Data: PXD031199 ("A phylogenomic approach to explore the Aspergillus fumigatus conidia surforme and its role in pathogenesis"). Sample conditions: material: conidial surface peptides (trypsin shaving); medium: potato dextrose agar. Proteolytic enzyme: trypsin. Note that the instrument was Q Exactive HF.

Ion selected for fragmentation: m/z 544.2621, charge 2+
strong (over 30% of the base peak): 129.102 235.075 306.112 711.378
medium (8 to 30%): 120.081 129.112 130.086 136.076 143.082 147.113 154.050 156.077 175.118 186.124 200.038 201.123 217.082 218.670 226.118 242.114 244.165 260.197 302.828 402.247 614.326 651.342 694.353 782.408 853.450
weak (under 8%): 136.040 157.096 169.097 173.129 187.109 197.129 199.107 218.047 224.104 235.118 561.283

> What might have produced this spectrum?
* SM(+15.99)AAPPDNLR (99%)

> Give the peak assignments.
129.112 Imm-R, 175.118 y1, 235.075 b2, 242.114 b3-64, 306.112 b3, 402.247 y3, 614.326 y5, 694.353 y6-17, 711.378 y6, 782.408 y7, 853.450 y8

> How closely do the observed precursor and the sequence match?
-2.9 ppm, based on a calculated m/z of 544.2637.